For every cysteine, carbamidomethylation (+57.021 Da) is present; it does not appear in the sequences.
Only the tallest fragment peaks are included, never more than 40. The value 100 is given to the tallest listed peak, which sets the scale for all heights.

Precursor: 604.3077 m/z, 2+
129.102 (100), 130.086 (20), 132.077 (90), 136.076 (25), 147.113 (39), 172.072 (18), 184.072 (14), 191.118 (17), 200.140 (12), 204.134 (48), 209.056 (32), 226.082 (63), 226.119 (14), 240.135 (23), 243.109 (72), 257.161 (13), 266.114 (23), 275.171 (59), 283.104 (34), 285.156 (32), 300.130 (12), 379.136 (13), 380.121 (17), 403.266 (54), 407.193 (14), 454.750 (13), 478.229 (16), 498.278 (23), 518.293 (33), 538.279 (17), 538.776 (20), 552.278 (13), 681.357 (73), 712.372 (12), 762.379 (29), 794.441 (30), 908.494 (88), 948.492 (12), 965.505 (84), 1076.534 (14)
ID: NQGNLYDKAGK
Confidence in the match: high, 99%
Modifications: none | Elemental formula: C51H82N16O18 | Calculated mass: 1206.5993 Da | Mass error: +1.3 ppm | Share of listed intensity explained: 69% | Source protein: Dolichyl-diphosphooligosaccharide--protein glycosyltransferase subunit STT3B (STT3B, Q8TCJ2) | Residues: 506-516 | Residues whose order the peaks leave open: N1-Q2
Fragment annotation: [(129.102, "y1-18"), (130.086, "y1-17"), (136.076, "imm. Y"), (147.113, "y1"), (172.072, "int. GN"), (200.140, "int. KA"), (204.134, "y2"), (226.082, "b2-17"), (243.109, "b2"), (257.161, "y3-18"), (275.171, "y3"), (283.104, "b3-17"), (285.156, "int. GNL"), (300.130, "b3"), (403.266, "y4"), (407.193, "int. YDK"), (454.750, "y8(2+)"), (478.229, "int. YDKA"), (518.293, "y5"), (538.279, "y10-18(2+)"), (538.776, "y10-17(2+)"), (681.357, "y6"), (794.441, "y7"), (965.505, "y9"), (1076.534, "y10-17")]

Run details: The sample is from Homo sapiens. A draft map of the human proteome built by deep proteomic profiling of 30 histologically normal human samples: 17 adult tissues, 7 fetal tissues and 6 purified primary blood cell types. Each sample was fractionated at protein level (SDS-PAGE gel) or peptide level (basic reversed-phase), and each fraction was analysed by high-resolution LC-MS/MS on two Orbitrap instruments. Sample details: clinical group: histologically normal; time: fetal; material: ovary; extract: basic reversed-phase peptide fractionation; method: basic reversed-phase fractionation, LTQ Orbitrap Elite; fraction: 12. Digestion was done with trypsin. Method used for fragmentation: HCD.